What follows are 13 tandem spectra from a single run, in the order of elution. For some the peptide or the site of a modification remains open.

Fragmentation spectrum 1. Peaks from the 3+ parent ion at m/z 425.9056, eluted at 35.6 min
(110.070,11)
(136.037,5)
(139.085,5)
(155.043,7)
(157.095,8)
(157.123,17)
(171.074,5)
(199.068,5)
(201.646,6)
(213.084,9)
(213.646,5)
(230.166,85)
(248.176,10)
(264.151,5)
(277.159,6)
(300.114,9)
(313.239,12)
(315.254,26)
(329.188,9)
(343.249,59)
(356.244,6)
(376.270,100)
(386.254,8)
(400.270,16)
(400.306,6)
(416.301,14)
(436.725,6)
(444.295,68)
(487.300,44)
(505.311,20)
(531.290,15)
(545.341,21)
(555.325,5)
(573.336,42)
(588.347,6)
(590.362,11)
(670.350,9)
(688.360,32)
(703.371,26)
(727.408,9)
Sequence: [TMT6plex]-LTEDT[Dehydrated]EK[TMT6plex]
ID confidence: probable, 85%
PTMs: a TMT 6/10/11-plex tag on the N-terminus, dehydration on T5 and a TMT 6/10/11-plex tag on K7 | Explained intensity: 75% | Bonds covered: 6 of 6 | Protein match: Ankyrin-2 (Ank2, Q8C8R3) | Species: Mus musculus
Fragment annotation:
y1: 376.270
y2: 505.311
y3: 588.347
y4: 703.371
b1: 343.249
b2: 444.295
b3: 573.336
b4: 688.360
y2-18: 487.300
b3-18: 555.325
b4-18: 670.350
a1: 315.254
a2: 416.301
a3: 545.341
int. DT[Dehydrated]-28: 171.074
int. DT[Dehydrated]: 199.068
int. T[Dehydrated]E: 213.084
whole tag: 230.166

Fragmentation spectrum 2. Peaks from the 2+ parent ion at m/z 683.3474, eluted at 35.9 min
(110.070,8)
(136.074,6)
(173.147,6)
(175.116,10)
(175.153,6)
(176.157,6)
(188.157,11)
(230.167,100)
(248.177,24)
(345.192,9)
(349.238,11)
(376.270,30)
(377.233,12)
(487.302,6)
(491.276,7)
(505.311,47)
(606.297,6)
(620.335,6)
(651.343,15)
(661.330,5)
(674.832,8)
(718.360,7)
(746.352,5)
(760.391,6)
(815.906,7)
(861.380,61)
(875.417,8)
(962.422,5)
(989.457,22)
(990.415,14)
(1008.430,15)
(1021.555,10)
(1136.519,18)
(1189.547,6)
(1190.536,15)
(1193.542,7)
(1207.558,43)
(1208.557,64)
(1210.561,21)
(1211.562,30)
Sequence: [TMT6plex]-FNDGT[Dehydrated]DEK[TMT6plex]
ID confidence: probable, 85%
PTMs: a TMT 6/10/11-plex tag on the N-terminus, dehydration on T5 and a TMT 6/10/11-plex tag on K8 | Explained intensity: 51% | Bonds covered: 6 of 7 | Protein match: ATP synthase F(1) complex subunit alpha, mitochondrial (Atp5f1a, Q03265) | Species: Mus musculus
Fragment annotation:
y1: 376.270
y2: 505.311
y3: 620.335
y5: 760.391
y6: 875.417
y7: 989.457
b1: 377.233
b2: 491.276
b3: 606.297
b5: 746.352
b6: 861.380
b7: 990.415
y2-18: 487.302
a1: 349.238
a5: 718.360
a7: 962.422
p-17(2+): 674.832
whole tag: 230.167

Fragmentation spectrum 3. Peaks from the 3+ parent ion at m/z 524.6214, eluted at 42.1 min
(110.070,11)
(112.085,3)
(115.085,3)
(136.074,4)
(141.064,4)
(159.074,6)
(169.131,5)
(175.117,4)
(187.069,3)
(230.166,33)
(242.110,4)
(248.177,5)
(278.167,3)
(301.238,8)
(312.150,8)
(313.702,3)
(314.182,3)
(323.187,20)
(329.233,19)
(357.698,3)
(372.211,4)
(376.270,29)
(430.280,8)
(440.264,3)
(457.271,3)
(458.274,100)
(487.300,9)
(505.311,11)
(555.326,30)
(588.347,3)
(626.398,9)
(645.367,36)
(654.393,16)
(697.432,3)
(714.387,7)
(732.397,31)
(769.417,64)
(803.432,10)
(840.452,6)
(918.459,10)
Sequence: [TMT6plex]-VEPVDASGT[Dehydrated]EK[TMT6plex]
ID confidence: probable, 85%
PTMs: a TMT 6/10/11-plex tag on the N-terminus, dehydration on T9 and a TMT 6/10/11-plex tag on K11 | Explained intensity: 90% | Bonds covered: 10 of 10 | Protein match: 4-trimethylaminobutyraldehyde dehydrogenase (Aldh9a1, Q9JLJ2) | Species: Mus musculus
Fragment annotation:
y1: 376.270
y2: 505.311
y3: 588.347
y4: 645.367
y4(2+): 323.187
y5: 732.397
y6: 803.432
y7: 918.459
b1: 329.233
b2: 458.274
b3: 555.326
b4: 654.393
b5: 769.417
b6: 840.452
y2-18: 487.300
y4-18(2+): 314.182
y5-18: 714.387
y5-18(2+): 357.698
b2-18: 440.264
a1: 301.238
a2: 430.280
a4: 626.398
int. GT[Dehydrated]: 141.064
int. AS: 159.074
int. DA: 187.069
int. PVD: 312.150
whole tag: 230.166

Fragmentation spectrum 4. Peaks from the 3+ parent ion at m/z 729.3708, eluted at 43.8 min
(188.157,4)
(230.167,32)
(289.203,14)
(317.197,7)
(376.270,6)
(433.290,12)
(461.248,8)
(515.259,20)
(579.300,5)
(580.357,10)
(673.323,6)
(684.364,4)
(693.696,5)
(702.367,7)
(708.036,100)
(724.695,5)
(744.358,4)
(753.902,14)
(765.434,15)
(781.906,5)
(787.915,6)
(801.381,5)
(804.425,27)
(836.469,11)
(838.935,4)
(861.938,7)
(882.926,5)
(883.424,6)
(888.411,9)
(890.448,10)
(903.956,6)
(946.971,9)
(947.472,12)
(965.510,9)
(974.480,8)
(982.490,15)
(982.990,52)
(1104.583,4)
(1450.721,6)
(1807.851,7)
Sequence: [TMT6plex]-SM[Oxidation]DTGAGSIREAGGAFGK[TMT6plex]
ID confidence: secure, 99%
PTMs: a TMT 6/10/11-plex tag on the N-terminus, oxidation on M2 and a TMT 6/10/11-plex tag on K18 | Explained intensity: 63% | Bonds covered: 10 of 17 | Protein match: ATPase inhibitor, mitochondrial (Atp5if1, O35143) | Species: Mus musculus
Fragment annotation:
y1: 376.270
y2: 433.290
y3: 580.357
y6: 765.434
y7: 836.469
y8: 965.510
y14(2+): 753.902
y15(2+): 804.425
y16(2+): 861.938
b1: 317.197
y9-17: 1104.583
b3-64: 515.259
b5-64: 673.323
b6-64: 744.358
b7-64: 801.381
b8-64: 888.411
a1: 289.203
p-64(3+): 708.036
whole tag: 230.167

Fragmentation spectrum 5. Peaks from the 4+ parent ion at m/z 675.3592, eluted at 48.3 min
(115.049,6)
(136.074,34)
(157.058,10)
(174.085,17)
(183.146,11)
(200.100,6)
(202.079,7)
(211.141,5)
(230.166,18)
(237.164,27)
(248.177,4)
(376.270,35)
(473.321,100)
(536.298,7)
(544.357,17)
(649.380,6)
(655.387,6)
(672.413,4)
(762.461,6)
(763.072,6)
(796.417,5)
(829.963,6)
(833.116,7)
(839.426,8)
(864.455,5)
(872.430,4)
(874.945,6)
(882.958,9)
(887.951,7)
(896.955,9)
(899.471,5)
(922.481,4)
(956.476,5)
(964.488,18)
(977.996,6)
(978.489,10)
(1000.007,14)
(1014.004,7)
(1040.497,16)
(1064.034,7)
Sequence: NSPLPYRPDSRPLTPTYAQAPK[TMT6plex]
ID confidence: probable, 90%
PTMs: a TMT 6/10/11-plex tag on K22 | Explained intensity: 73% | Bonds covered: 9 of 21 | Protein match: Actin-binding LIM protein 1 (Ablim1, Q8K4G5) | Species: Mus musculus
Fragment annotation:
y1: 376.270
y2: 473.321
y2(2+): 237.164
y3: 544.357
y4: 672.413
y13(2+): 829.963
y18(3+): 763.072
y20(3+): 833.116
b2: 202.079
b9: 1040.497
b16(2+): 896.955
b17(2+): 978.489
b18(2+): 1014.004
y4-17: 655.387
b16-18(2+): 887.951
a2: 174.085
int. PL-28: 183.146
int. AQ: 200.100
int. PL: 211.141
Imm-Y: 136.074
whole tag: 230.166

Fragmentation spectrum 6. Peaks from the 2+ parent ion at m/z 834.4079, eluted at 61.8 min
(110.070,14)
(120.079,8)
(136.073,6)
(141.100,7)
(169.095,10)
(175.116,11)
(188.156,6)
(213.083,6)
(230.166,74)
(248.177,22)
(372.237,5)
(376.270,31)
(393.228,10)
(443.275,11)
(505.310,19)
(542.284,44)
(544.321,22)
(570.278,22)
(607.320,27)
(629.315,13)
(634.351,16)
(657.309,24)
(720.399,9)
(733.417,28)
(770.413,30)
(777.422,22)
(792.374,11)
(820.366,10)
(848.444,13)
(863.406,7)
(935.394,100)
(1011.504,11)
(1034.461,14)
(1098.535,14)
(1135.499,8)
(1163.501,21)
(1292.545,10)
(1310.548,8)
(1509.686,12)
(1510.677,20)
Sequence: [TMT6plex]-N[Ammonia-loss]GWSYDVEEK[TMT6plex]
ID confidence: favoured, 70%
Fragment annotation:
y1: 376.270
y2: 505.310
y3: 634.351
y4: 733.417
y5: 848.444
y6: 1011.504
y7: 1098.535
b3: 570.278
b4: 657.309
b5: 820.366
b6: 935.394
b7: 1034.461
b8: 1163.501
b9: 1292.545
a3: 542.284
a4: 629.315
a5: 792.374
Imm-Y: 136.073
whole tag: 230.166

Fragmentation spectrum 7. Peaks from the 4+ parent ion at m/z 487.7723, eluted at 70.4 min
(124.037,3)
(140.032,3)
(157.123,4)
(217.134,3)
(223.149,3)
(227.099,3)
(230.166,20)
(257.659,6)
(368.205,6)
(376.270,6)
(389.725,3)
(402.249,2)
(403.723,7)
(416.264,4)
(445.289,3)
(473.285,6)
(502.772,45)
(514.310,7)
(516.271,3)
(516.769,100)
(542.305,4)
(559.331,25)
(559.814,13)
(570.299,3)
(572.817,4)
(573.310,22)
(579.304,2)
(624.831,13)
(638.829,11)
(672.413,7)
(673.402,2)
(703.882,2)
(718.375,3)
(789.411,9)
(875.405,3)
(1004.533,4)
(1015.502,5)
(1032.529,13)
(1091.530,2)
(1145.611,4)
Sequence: [TMT6plex]-WYRAPEIMLNS[Dehydrated]K[TMT6plex]
ID confidence: probable, 90%
PTMs: a TMT 6/10/11-plex tag on the N-terminus, dehydration on S11 and a TMT 6/10/11-plex tag on K12 | Explained intensity: 66% | Bonds covered: 9 of 11
Fragment annotation:
y1: 376.270
y2: 445.289
y2(2+): 223.149
y3: 559.331
y4: 672.413
b2: 579.304
b3(2+): 368.205
b4(2+): 403.723
b6: 1032.529
b6(2+): 516.769
b7: 1145.611
b7(2+): 573.310
b8(2+): 638.829
y3-17: 542.305
b3-17: 718.375
b4-17: 789.411
b6-17: 1015.502
a6: 1004.533
int. PE: 227.099
whole tag: 230.166

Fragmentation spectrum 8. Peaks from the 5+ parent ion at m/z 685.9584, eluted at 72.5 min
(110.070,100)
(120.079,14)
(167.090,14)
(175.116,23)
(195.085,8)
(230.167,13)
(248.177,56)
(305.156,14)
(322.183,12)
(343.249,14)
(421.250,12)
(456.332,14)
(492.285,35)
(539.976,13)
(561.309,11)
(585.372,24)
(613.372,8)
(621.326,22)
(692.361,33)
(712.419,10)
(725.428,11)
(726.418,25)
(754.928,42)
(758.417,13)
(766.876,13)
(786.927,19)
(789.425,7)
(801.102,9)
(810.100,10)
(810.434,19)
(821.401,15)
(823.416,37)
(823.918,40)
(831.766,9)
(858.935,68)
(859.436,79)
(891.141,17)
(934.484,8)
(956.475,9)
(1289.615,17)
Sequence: [TMT6plex]-ILEM[Oxidation]FSTHN[Deamidated]LQSVFSRLIEPPHIDSLR
ID confidence: outside chance, 35%
Also possible: [TMT6plex]-ILEM[Oxidation]FSTHNLQ[Deamidated]SVFSRLIEPPHIDSLR [outside chance, 10%]; [TMT6plex]-ILEM[Oxidation]FSTHNLQSVFSRLIEPPHIDSLR with an M+1 precursor [outside chance, 5%]
The 1 Da shift has two readings: isotope or deamidation.
Fragment annotation (best match):
y1: 175.116
b1: 343.249
b2: 456.332
b3: 585.372
y13-17(2+): 758.417
Imm-H: 110.070
Imm-F: 120.079

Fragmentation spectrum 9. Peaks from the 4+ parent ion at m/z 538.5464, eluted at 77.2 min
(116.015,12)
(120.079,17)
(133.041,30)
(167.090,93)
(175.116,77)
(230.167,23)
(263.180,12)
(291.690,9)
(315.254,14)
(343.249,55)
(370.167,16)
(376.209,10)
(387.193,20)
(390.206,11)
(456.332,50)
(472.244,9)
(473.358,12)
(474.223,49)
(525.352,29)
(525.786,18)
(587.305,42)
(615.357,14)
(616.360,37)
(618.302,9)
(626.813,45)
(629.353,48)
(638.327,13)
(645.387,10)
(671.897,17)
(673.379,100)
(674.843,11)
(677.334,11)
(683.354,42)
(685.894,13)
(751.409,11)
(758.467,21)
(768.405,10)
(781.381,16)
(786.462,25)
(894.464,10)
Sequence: [TMT6plex]-LLC[Carbamidomethyl]GLLSDRLH[Carbamidomethyl]ISPDR
ID confidence: probable, 90%
PTMs: a TMT 6/10/11-plex tag on the N-terminus, carbamidomethylation on C3 and carbamidomethylation on H11 | Explained intensity: 75% | Bonds covered: 13 of 15 | Protein match: Macrophage migration inhibitory factor (Mif, P34884) | Species: Mus musculus
Fragment annotation:
y1: 175.116
y3: 387.193
y4: 474.223
y5: 587.305
y6: 781.381
y7: 894.464
y8(2+): 525.786
y10(2+): 626.813
y11(2+): 683.354
y13(2+): 768.405
b1: 343.249
b2: 456.332
b3: 616.360
b4: 673.379
b5: 786.462
b9(2+): 629.353
b10(2+): 685.894
y3-17: 370.167
y10-17(2+): 618.302
y11-17(2+): 674.843
a1: 315.254
a4: 645.387
a5: 758.467
int. LSDR: 472.244
Imm-C(cam): 133.041
whole tag: 230.167

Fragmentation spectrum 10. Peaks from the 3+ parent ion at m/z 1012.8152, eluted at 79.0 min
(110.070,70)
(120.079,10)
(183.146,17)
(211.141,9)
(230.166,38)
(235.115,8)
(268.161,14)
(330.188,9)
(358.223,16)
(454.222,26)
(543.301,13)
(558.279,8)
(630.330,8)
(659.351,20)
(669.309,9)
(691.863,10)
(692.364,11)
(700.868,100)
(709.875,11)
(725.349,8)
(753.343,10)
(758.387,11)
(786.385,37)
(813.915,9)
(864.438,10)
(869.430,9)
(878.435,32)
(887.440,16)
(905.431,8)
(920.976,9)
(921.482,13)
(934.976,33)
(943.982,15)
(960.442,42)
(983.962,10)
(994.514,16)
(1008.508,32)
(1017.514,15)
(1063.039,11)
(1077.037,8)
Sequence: none found

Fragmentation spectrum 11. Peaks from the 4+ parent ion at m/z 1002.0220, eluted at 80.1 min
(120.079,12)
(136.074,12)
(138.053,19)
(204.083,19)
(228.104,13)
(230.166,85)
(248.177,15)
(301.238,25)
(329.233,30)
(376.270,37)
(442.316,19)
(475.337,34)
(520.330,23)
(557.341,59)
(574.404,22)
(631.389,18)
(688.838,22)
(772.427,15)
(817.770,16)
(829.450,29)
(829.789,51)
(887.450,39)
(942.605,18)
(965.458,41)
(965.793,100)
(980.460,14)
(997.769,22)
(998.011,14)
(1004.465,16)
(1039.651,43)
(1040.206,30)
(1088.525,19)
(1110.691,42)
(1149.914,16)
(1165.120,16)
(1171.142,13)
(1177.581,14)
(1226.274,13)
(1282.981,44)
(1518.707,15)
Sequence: [TMT6plex]-VLDTNDNSPAFDQSTYRVQLREDAPPGTLVVK[TMT6plex] with an M+1 precursor
ID confidence: probable, 90%
PTMs: a TMT 6/10/11-plex tag on the N-terminus and a TMT 6/10/11-plex tag on K32 | Explained intensity: 72% | Bonds covered: 13 of 31 | Protein match: Protocadherin alpha C2 (Pcdhac2, Q91Y09) | Species: Mus musculus
Fragment annotation:
y1: 376.270
y2: 475.337
y3: 574.404
y7: 942.605
y8: 1039.651
y8(2+): 520.330
y9: 1110.691
y20(3+): 829.450
y29(3+): 1149.914
b1: 329.233
b2: 442.316
b3: 557.341
b5: 772.427
b6: 887.450
b8: 1088.525
b12: 1518.707
b23(3+): 965.458
y19-17(2+): 1171.142
a1: 301.238
Imm-F: 120.079
Imm-Y: 136.074
whole tag: 230.166
y20(3+) isotope: 829.789
b23(3+) isotope: 965.793

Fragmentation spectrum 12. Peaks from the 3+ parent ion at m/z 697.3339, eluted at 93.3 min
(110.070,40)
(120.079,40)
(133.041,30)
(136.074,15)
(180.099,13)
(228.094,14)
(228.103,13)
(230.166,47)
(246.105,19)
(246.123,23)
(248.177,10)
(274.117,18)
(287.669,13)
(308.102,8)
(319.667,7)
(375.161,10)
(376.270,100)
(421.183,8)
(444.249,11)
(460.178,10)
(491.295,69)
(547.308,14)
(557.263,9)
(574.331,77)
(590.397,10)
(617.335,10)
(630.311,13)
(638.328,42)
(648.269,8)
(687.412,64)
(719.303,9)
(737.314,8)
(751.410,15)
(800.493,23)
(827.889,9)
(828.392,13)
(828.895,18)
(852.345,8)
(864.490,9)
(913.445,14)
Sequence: SGTFC[Carbamidomethyl]LADTC[Carbamidomethyl]LLLM[Oxidation]DK[TMT6plex]
ID confidence: secure, 99%
PTMs: carbamidomethylation on C5, carbamidomethylation on C10, oxidation on M14 and a TMT 6/10/11-plex tag on K16 | Explained intensity: 71% | Bonds covered: 8 of 15 | Protein match: Tyrosine-protein phosphatase non-receptor type 1 (Ptpn1, P35821) | Species: Mus musculus
Fragment annotation:
y1: 376.270
y2: 491.295
y3: 638.328
y3(2+): 319.667
y4: 751.410
y5: 864.490
b3: 246.105
b7: 737.314
b8: 852.345
y3-64: 574.331
y3-64(2+): 287.669
y4-64: 687.412
y5-64: 800.493
b3-18: 228.094
b4-18: 375.161
b6-18: 648.269
b7-18: 719.303
int. FC[Carbamidomethyl]L: 421.183
int. C[Carbamidomethyl]LAD: 460.178
Imm-F: 120.079
Imm-C(cam): 133.041
whole tag: 230.166

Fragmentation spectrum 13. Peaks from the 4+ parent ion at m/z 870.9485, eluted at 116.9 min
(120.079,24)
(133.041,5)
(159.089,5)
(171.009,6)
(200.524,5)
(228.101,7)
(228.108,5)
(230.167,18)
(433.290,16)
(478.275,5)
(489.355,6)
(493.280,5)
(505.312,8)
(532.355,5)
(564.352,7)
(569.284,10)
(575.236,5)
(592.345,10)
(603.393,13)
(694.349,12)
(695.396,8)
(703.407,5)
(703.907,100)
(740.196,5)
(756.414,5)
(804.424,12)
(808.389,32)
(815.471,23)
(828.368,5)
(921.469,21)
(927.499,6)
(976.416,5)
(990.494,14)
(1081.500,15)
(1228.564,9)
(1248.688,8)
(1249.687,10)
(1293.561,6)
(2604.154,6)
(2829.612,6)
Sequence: [TMT6plex]-FTTDNLC[Carbamidomethyl]FVGLMSMIDPPRAAVPDAVGK[TMT6plex]
ID confidence: probable, 90%
PTMs: a TMT 6/10/11-plex tag on the N-terminus, carbamidomethylation on C7 and a TMT 6/10/11-plex tag on K28 | Explained intensity: 67% | Bonds covered: 11 of 27 | Protein match: Sodium/potassium-transporting ATPase subunit alpha-3 (Atp1a3, Q6PIC6) | Species: Mus musculus
Fragment annotation:
y2: 433.290
y3: 532.355
y4: 603.393
y6: 815.471
y12(2+): 703.907
b2: 478.275
b4: 694.349
b5: 808.389
b6: 921.469
b7: 1081.500
b8: 1228.564
y12-17(2+): 695.396
int. PPRAA: 493.280
int. PPRAAV: 592.345
Imm-F: 120.079
Imm-C(cam): 133.041
whole tag: 230.167

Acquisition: The material is from Mus musculus. Conditions of this sample: run type: fraction series; material: striatum; mixed conditions: vehicle + L-dopa and sitagliptin + L-dopa; fraction: fraction 01. Digestion protease: trypsin. Fragmentation by HCD; spectra measured on Orbitrap Exploris 240.